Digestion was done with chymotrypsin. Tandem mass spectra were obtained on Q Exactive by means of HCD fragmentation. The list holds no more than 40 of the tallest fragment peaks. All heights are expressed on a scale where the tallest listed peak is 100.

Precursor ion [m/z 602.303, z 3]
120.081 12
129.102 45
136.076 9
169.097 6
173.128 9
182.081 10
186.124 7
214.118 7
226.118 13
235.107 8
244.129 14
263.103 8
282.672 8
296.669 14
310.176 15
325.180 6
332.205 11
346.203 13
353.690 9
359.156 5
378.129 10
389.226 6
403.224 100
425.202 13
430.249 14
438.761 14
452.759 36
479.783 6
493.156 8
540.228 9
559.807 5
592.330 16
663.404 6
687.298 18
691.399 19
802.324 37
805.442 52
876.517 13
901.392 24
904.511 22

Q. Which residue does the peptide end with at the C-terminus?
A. Y = tyrosine.

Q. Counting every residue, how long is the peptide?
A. 16 residues.

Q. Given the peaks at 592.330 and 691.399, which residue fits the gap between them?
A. Difference 99.069, in line with valine (V) (residue mass 99.068).

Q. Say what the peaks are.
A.
182.081 y1 +Y
310.176 y2 +K
425.202 y3 +D
540.228 y4 +D
687.298 y5 +F
802.324 y6 +D
901.392 y7 +V
592.330 b6
296.669 b6 2+
691.399 b7 +V
346.203 b7 2+
805.442 b8 +N
403.224 b8 2+
904.511 b9 +V
452.759 b9 2+
559.807 b11 2+ +VD
129.102 a2
663.404 a7
876.517 a9
186.124 internal VN-CO
214.118 internal VN
235.107 internal DF-CO
244.129 internal DK
263.103 internal DF
359.156 internal DDK
378.129 internal DFD
493.156 internal DFDD
120.081 immonium F
136.076 immonium Y

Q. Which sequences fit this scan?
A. VGHRAAVNVVDFDDKY
Match probability: 99%

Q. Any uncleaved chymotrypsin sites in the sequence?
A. 1; cleavage was missed after F12.

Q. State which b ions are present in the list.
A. b6, b7, b8, b9 and b11.

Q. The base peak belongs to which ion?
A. Identity of m/z 403.224: b8 2+ - the first 8 residues (VGHRAAVN), charge 2+.

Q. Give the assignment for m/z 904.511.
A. m/z 904.511 is labelled b9, which refers to the first 9 residues (VGHRAAVNV), charge 1+.